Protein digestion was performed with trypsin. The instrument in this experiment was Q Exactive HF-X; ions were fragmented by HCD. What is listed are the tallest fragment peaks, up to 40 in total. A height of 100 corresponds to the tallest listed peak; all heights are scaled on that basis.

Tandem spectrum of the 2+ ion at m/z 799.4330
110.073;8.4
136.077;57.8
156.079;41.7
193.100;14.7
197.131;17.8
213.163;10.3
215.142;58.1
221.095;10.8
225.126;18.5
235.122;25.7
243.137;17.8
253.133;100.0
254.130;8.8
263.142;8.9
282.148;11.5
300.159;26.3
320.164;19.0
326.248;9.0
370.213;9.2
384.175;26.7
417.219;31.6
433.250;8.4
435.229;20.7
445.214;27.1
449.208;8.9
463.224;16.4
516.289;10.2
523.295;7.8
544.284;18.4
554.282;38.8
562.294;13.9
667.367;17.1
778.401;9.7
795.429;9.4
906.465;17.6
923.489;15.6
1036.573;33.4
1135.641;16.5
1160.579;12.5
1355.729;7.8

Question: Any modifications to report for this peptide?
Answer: None to report.

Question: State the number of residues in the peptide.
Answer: 14 residues long.

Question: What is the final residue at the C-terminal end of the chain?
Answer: The residue is histidine (H).

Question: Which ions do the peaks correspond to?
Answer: 253.13 y2; 215.14 a2; 136.08 Imm-Y; 156.08 y1; 554.28 y5; 1036.57 y9; 445.21 b4-H2O; 384.18 y3; 300.16 b3; 235.12 y2-H2O; 435.23 a4; 320.16 internal-GYV; 225.13 b2-H2O; 544.28 b5-H2O; 243.14 b2; 906.47 y8-NH3; 667.37 y6; 1135.64 y10; 463.22 b4; 923.49 y8; 193.10 internal-GY-CO; 562.29 b5; 282.15 b3-H2O; 221.10 internal-GY; 213.16 internal-VI; 778.40 y7-NH3; 795.43 y7; 370.21 internal-IQQ; 263.14 internal-YV; 433.25 internal-IGYV; 110.07 Imm-H; 1355.73 y12

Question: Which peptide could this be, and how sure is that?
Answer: EIGYVIQQIGLMPH
Confidence: 0.99

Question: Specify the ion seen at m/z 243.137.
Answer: It is b2 at m/z 243.137: the first 2 residues (EI), charge 1+.

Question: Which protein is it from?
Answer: Quaternary amine transport ATP-binding protein (RAK27_17090, A0AAW9JUZ1, Carnobacterium maltaromaticum), residues 77 to 90.

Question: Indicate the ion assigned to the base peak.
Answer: Identity of m/z 253.133: y2 - the last 2 residues (PH), charge 1+.

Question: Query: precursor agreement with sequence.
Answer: Against the calculated m/z of 799.4240, the error is +11.3 ppm.